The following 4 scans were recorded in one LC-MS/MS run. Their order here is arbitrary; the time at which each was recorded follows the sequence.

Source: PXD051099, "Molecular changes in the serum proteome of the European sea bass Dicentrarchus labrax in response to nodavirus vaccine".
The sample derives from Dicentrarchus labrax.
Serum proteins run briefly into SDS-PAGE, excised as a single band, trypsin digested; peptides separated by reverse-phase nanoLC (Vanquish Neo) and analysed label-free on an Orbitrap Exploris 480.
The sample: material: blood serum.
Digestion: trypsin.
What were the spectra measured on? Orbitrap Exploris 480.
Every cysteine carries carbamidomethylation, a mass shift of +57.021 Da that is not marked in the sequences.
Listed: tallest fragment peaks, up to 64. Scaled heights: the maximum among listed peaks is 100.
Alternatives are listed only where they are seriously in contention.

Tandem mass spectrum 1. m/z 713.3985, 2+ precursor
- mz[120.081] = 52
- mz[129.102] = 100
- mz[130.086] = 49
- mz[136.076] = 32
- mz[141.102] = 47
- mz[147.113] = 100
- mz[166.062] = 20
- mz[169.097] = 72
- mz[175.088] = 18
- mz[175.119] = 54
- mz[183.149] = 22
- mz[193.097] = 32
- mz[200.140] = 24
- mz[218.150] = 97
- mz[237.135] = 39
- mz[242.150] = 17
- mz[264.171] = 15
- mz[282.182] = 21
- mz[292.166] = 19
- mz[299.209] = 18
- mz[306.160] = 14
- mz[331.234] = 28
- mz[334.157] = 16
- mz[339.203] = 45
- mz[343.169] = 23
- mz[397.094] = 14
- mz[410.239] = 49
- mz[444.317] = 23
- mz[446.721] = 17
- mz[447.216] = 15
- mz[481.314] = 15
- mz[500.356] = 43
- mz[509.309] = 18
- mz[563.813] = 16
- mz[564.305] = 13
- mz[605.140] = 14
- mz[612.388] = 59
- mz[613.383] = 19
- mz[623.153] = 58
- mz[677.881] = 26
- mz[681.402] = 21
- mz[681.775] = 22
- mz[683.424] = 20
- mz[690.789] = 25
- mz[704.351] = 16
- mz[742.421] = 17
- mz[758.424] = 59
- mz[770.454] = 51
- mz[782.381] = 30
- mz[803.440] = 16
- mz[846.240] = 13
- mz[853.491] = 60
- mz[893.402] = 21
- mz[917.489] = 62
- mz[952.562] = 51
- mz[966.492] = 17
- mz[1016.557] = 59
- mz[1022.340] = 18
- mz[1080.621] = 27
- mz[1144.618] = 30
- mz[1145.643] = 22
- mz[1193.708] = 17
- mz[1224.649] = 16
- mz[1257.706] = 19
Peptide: APLQVM[Oxidation]SAPNLLR
ID confidence: firm
Fragment ions:
- mz[120.081] = 52 (unknown)
- mz[129.102] = 100 (unknown)
- mz[130.086] = 49 (unknown)
- mz[136.076] = 32 (unknown)
- mz[141.102] = 47 (a2)
- mz[147.113] = 100 (unknown)
- mz[166.062] = 20 (unknown)
- mz[169.097] = 72 (b2)
- mz[175.088] = 18 (unknown)
- mz[175.119] = 54 (y1)
- mz[183.149] = 22 (unknown)
- mz[193.097] = 32 (unknown)
- mz[200.140] = 24 (unknown)
- mz[218.150] = 97 (unknown)
- mz[237.135] = 39 (unknown)
- mz[242.150] = 17 (unknown)
- mz[264.171] = 15 (b3-H2O)
- mz[282.182] = 21 (b3)
- mz[292.166] = 19 (unknown)
- mz[299.209] = 18 (unknown)
- mz[306.160] = 14 (unknown)
- mz[331.234] = 28 (unknown)
- mz[334.157] = 16 (unknown)
- mz[339.203] = 45 (int(PLQ))
- mz[343.169] = 23 (unknown)
- mz[397.094] = 14 (unknown)
- mz[410.239] = 49 (b4)
- mz[444.317] = 23 (unknown)
- mz[446.721] = 17 (unknown)
- mz[447.216] = 15 (unknown)
- mz[481.314] = 15 (a5)
- mz[500.356] = 43 (unknown)
- mz[509.309] = 18 (b5)
- mz[563.813] = 16 (y10-H2O 2+)
- mz[564.305] = 13 (y10-NH3 2+)
- mz[605.140] = 14 (unknown)
- mz[612.388] = 59 (y5)
- mz[613.383] = 19 (unknown)
- mz[623.153] = 58 (unknown)
- mz[677.881] = 26 (y12 2+)
- mz[681.402] = 21 (precursor-CH4SO 2+)
- mz[681.775] = 22 (unknown)
- mz[683.424] = 20 (y6)
- mz[690.789] = 25 (unknown)
- mz[704.351] = 16 (unknown)
- mz[742.421] = 17 (unknown)
- mz[758.424] = 59 (unknown)
- mz[770.454] = 51 (y7)
- mz[782.381] = 30 (unknown)
- mz[803.440] = 16 (unknown)
- mz[846.240] = 13 (unknown)
- mz[853.491] = 60 (y8-CH4SO)
- mz[893.402] = 21 (unknown)
- mz[917.489] = 62 (y8)
- mz[952.562] = 51 (y9-CH4SO)
- mz[966.492] = 17 (unknown)
- mz[1016.557] = 59 (y9)
- mz[1022.340] = 18 (unknown)
- mz[1080.621] = 27 (y10-CH4SO)
- mz[1144.618] = 30 (y10)
- mz[1145.643] = 22 (unknown)
- mz[1193.708] = 17 (y11-CH4SO)
- mz[1224.649] = 16 (unknown)
- mz[1257.706] = 19 (y11)
tR = 62.5 min

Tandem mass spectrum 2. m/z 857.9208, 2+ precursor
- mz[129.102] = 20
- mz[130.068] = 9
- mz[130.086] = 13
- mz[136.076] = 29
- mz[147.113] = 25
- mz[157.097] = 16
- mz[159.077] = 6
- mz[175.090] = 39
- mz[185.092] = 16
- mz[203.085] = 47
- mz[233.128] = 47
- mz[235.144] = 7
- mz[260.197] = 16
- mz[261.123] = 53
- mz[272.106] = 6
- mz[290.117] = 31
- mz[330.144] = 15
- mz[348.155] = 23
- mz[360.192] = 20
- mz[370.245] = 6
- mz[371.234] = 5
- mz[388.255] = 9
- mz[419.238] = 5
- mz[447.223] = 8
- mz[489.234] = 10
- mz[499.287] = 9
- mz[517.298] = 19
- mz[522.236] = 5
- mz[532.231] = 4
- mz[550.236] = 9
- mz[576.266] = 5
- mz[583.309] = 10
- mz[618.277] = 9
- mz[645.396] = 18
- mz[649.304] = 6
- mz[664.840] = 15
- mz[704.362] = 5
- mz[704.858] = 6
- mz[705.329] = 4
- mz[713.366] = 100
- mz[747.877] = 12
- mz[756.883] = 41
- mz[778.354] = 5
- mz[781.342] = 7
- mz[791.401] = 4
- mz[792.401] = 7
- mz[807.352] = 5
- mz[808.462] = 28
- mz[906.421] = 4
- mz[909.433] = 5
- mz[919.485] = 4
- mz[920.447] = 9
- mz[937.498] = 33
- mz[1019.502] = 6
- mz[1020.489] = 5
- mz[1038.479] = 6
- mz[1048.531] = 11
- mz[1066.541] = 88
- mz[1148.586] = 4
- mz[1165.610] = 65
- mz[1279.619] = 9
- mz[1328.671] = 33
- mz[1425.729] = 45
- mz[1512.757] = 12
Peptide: MASPYVEEYKEQLK
ID confidence: firm
Fragment ions:
- mz[129.102] = 20 (y1-H2O)
- mz[130.068] = 9 (unknown)
- mz[130.086] = 13 (y1-NH3)
- mz[136.076] = 29 (imm. Y)
- mz[147.113] = 25 (y1)
- mz[157.097] = 16 (int(SP-CO))
- mz[159.077] = 6 (int(AS))
- mz[175.090] = 39 (a2)
- mz[185.092] = 16 (int(SP))
- mz[203.085] = 47 (b2)
- mz[233.128] = 47 (int(PY-CO))
- mz[235.144] = 7 (unknown)
- mz[260.197] = 16 (y2)
- mz[261.123] = 53 (int(PY))
- mz[272.106] = 6 (b3-H2O)
- mz[290.117] = 31 (b3)
- mz[330.144] = 15 (int(SPY-H2O))
- mz[348.155] = 23 (int(SPY))
- mz[360.192] = 20 (int(PYV))
- mz[370.245] = 6 (y3-H2O)
- mz[371.234] = 5 (unknown)
- mz[388.255] = 9 (y3)
- mz[419.238] = 5 (unknown)
- mz[447.223] = 8 (int(SPYV))
- mz[489.234] = 10 (int(PYVE))
- mz[499.287] = 9 (y4-H2O)
- mz[517.298] = 19 (y4)
- mz[522.236] = 5 (a5)
- mz[532.231] = 4 (unknown)
- mz[550.236] = 9 (b5)
- mz[576.266] = 5 (unknown)
- mz[583.309] = 10 (y9 2+)
- mz[618.277] = 9 (int(PYVEE))
- mz[645.396] = 18 (y5)
- mz[649.304] = 6 (b6)
- mz[664.840] = 15 (y10 2+)
- mz[704.362] = 5 (y11-H2O 2+)
- mz[704.858] = 6 (y11-NH3 2+)
- mz[705.329] = 4 (unknown)
- mz[713.366] = 100 (y11 2+)
- mz[747.877] = 12 (y12-H2O 2+)
- mz[756.883] = 41 (y12 2+)
- mz[778.354] = 5 (unknown)
- mz[781.342] = 7 (int(PYVEEY))
- mz[791.401] = 4 (unknown)
- mz[792.401] = 7 (y13 2+)
- mz[807.352] = 5 (unknown)
- mz[808.462] = 28 (y6)
- mz[906.421] = 4 (unknown)
- mz[909.433] = 5 (unknown)
- mz[919.485] = 4 (y7-H2O)
- mz[920.447] = 9 (unknown)
- mz[937.498] = 33 (y7)
- mz[1019.502] = 6 (unknown)
- mz[1020.489] = 5 (unknown)
- mz[1038.479] = 6 (unknown)
- mz[1048.531] = 11 (y8-H2O)
- mz[1066.541] = 88 (y8)
- mz[1148.586] = 4 (y9-NH3)
- mz[1165.610] = 65 (y9)
- mz[1279.619] = 9 (unknown)
- mz[1328.671] = 33 (y10)
- mz[1425.729] = 45 (y11)
- mz[1512.757] = 12 (y12)
tR = 46.5 min

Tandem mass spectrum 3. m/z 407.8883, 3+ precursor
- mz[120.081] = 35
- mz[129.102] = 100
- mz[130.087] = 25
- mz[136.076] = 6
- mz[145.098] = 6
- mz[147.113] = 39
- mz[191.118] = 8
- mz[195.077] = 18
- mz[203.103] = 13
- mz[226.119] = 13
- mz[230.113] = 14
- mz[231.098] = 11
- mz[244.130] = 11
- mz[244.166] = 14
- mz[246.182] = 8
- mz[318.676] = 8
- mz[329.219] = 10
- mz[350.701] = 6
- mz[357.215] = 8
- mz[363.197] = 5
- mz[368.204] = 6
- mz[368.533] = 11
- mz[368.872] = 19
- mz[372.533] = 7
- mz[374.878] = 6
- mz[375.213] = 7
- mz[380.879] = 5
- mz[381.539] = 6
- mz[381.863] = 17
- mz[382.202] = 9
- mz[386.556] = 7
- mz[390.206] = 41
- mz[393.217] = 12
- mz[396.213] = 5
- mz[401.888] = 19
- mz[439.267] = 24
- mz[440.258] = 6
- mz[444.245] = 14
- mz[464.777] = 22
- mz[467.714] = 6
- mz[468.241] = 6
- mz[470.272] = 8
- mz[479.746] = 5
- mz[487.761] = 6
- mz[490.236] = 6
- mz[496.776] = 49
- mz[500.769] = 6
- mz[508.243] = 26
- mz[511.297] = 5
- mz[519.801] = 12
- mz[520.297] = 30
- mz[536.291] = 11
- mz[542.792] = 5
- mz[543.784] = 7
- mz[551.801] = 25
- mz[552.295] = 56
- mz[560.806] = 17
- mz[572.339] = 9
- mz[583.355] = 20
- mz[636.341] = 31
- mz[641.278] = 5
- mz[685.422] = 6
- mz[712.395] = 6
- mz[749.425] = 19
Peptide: TQN[Deamidated]KIKDM[Oxidation]VK
ID confidence: good
Fragment ions:
- mz[120.081] = 35 (unknown)
- mz[129.102] = 100 (y1-H2O)
- mz[130.087] = 25 (y1-NH3)
- mz[136.076] = 6 (unknown)
- mz[145.098] = 6 (unknown)
- mz[147.113] = 39 (y1)
- mz[191.118] = 8 (unknown)
- mz[195.077] = 18 (unknown)
- mz[203.103] = 13 (unknown)
- mz[226.119] = 13 (unknown)
- mz[230.113] = 14 (b2)
- mz[231.098] = 11 (unknown)
- mz[244.130] = 11 (int(N[Deamidated]K))
- mz[244.166] = 14 (unknown)
- mz[246.182] = 8 (y2)
- mz[318.676] = 8 (y5 2+)
- mz[329.219] = 10 (y3-CH4SO)
- mz[350.701] = 6 (unknown)
- mz[357.215] = 8 (int(N[Deamidated]KI))
- mz[363.197] = 5 (unknown)
- mz[368.204] = 6 (unknown)
- mz[368.533] = 11 (unknown)
- mz[368.872] = 19 (unknown)
- mz[372.533] = 7 (unknown)
- mz[374.878] = 6 (unknown)
- mz[375.213] = 7 (y6 2+)
- mz[380.879] = 5 (unknown)
- mz[381.539] = 6 (unknown)
- mz[381.863] = 17 (unknown)
- mz[382.202] = 9 (unknown)
- mz[386.556] = 7 (precursor-CH4SO 3+)
- mz[390.206] = 41 (unknown)
- mz[393.217] = 12 (y3)
- mz[396.213] = 5 (unknown)
- mz[401.888] = 19 (precursor-H2O 3+)
- mz[439.267] = 24 (y7 2+)
- mz[440.258] = 6 (unknown)
- mz[444.245] = 14 (y4-CH4SO)
- mz[464.777] = 22 (y8-CH4SO 2+)
- mz[467.714] = 6 (unknown)
- mz[468.241] = 6 (unknown)
- mz[470.272] = 8 (unknown)
- mz[479.746] = 5 (b8-H2O 2+)
- mz[487.761] = 6 (unknown)
- mz[490.236] = 6 (y4-H2O)
- mz[496.776] = 49 (y8 2+)
- mz[500.769] = 6 (unknown)
- mz[508.243] = 26 (y4)
- mz[511.297] = 5 (unknown)
- mz[519.801] = 12 (unknown)
- mz[520.297] = 30 (unknown)
- mz[536.291] = 11 (unknown)
- mz[542.792] = 5 (unknown)
- mz[543.784] = 7 (unknown)
- mz[551.801] = 25 (y9-H2O 2+)
- mz[552.295] = 56 (y9-NH3 2+)
- mz[560.806] = 17 (y9 2+)
- mz[572.339] = 9 (y5-CH4SO)
- mz[583.355] = 20 (unknown)
- mz[636.341] = 31 (y5)
- mz[641.278] = 5 (unknown)
- mz[685.422] = 6 (y6-CH4SO)
- mz[712.395] = 6 (unknown)
- mz[749.425] = 19 (y6)
tR = 13.9 min

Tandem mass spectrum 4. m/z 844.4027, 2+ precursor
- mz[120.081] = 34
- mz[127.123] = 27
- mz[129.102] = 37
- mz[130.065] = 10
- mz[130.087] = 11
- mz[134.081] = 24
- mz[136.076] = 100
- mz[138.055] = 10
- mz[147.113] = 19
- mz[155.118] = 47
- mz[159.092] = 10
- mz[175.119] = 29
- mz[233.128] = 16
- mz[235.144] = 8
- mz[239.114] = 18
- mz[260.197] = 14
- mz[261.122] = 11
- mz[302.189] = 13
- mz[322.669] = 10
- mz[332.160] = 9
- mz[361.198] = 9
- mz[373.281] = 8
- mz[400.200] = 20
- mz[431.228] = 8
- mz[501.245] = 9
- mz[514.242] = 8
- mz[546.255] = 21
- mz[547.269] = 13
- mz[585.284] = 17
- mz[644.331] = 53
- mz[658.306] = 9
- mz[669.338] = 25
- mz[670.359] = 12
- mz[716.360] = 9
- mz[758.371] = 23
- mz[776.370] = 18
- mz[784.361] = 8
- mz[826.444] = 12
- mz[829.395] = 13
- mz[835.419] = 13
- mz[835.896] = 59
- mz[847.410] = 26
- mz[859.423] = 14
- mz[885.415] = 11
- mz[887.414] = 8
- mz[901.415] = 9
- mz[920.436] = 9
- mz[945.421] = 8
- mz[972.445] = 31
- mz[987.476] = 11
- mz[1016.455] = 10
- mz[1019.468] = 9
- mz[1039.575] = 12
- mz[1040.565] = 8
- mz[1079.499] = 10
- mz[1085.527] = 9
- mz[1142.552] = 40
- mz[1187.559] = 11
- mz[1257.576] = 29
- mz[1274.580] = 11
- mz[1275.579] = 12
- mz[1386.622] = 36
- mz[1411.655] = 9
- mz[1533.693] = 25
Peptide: [Delta:H(2)C(2)]-KFEDGLSTDVYTMR
ID confidence: good
Fragment ions:
- mz[120.081] = 34 (imm. F)
- mz[127.123] = 27 (a1)
- mz[129.102] = 37 (unknown)
- mz[130.065] = 10 (unknown)
- mz[130.087] = 11 (unknown)
- mz[134.081] = 24 (unknown)
- mz[136.076] = 100 (imm. Y)
- mz[138.055] = 10 (unknown)
- mz[147.113] = 19 (unknown)
- mz[155.118] = 47 (b1)
- mz[159.092] = 10 (unknown)
- mz[175.119] = 29 (y1)
- mz[233.128] = 16 (unknown)
- mz[235.144] = 8 (unknown)
- mz[239.114] = 18 (unknown)
- mz[260.197] = 14 (unknown)
- mz[261.122] = 11 (unknown)
- mz[302.189] = 13 (b2)
- mz[322.669] = 10 (unknown)
- mz[332.160] = 9 (unknown)
- mz[361.198] = 9 (unknown)
- mz[373.281] = 8 (unknown)
- mz[400.200] = 20 (unknown)
- mz[431.228] = 8 (b3)
- mz[501.245] = 9 (unknown)
- mz[514.242] = 8 (unknown)
- mz[546.255] = 21 (b4)
- mz[547.269] = 13 (unknown)
- mz[585.284] = 17 (unknown)
- mz[644.331] = 53 (unknown)
- mz[658.306] = 9 (unknown)
- mz[669.338] = 25 (y5)
- mz[670.359] = 12 (unknown)
- mz[716.360] = 9 (b6)
- mz[758.371] = 23 (unknown)
- mz[776.370] = 18 (unknown)
- mz[784.361] = 8 (y6)
- mz[826.444] = 12 (unknown)
- mz[829.395] = 13 (unknown)
- mz[835.419] = 13 (unknown)
- mz[835.896] = 59 (precursor-NH3 2+)
- mz[847.410] = 26 (unknown)
- mz[859.423] = 14 (unknown)
- mz[885.415] = 11 (y7)
- mz[887.414] = 8 (b8-NH3)
- mz[901.415] = 9 (unknown)
- mz[920.436] = 9 (unknown)
- mz[945.421] = 8 (unknown)
- mz[972.445] = 31 (y8)
- mz[987.476] = 11 (unknown)
- mz[1016.455] = 10 (unknown)
- mz[1019.468] = 9 (b9)
- mz[1039.575] = 12 (unknown)
- mz[1040.565] = 8 (unknown)
- mz[1079.499] = 10 (unknown)
- mz[1085.527] = 9 (y9)
- mz[1142.552] = 40 (y10)
- mz[1187.559] = 11 (unknown)
- mz[1257.576] = 29 (y11)
- mz[1274.580] = 11 (unknown)
- mz[1275.579] = 12 (unknown)
- mz[1386.622] = 36 (y12)
- mz[1411.655] = 9 (unknown)
- mz[1533.693] = 25 (y13)
tR = 65.7 min